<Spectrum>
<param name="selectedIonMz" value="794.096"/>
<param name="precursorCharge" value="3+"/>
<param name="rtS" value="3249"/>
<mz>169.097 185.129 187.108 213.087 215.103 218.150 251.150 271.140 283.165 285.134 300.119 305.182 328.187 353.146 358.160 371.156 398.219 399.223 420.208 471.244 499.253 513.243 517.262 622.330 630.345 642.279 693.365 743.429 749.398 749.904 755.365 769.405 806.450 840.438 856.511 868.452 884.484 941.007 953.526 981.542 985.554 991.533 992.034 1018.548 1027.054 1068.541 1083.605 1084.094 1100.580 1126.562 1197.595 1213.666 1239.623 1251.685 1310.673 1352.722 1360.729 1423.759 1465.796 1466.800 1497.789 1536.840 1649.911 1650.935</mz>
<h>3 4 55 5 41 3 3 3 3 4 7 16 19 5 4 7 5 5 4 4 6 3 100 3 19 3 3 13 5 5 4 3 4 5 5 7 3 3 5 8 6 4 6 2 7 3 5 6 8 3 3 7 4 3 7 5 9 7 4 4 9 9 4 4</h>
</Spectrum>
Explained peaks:
y2: 218.150
y3: 305.182
y4: 420.208
y5: 517.262
y6: 630.345
y7: 743.429
y8: 856.511
y9: 985.554
y10: 1100.580
y11: 1213.666
y12: 1360.729
y13: 1497.789
y13++: 749.398
y17++: 941.007
y18++: 991.533
y19++: 1027.054
b2: 215.103
b3: 328.187
b4: 399.223
y5-H2O: 499.253
y19-NH3++: 1018.548
a2: 187.108
LA internal: 185.129
PD internal: 213.087
IH internal: 251.150
NGV internal: 271.140
HF internal: 285.134
PDS internal: 300.119
IDE internal: 358.160
PDSA internal: 371.156
IHF internal: 398.219
IDEL internal: 471.244
HFID internal: 513.243
y13++ isotope: 749.904
y18++ isotope: 992.034
Leading candidate: DVLATNGVIHFIDELLIPDSAK
ID confidence: 0.99
Modifications: none; Molecular formula: C108H174N26O34; Monoisotopic mass: 2379.2686 Da; Matched intensity: 76%; Cleavages seen: 16 of 21; Neutral mass: 2379.266 Da; Order not fixed by the main ion series: D1-V2, N6-I9, A21-K22

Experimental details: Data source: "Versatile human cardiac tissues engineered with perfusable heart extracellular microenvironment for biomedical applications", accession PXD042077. The sample is from Sus scrofa domesticus. Sample details: material: decellularized heart extracellular matrix hydrogel. Enzyme: trypsin. The fragmentation method was HCD, and the measurements were made on Q Exactive HF.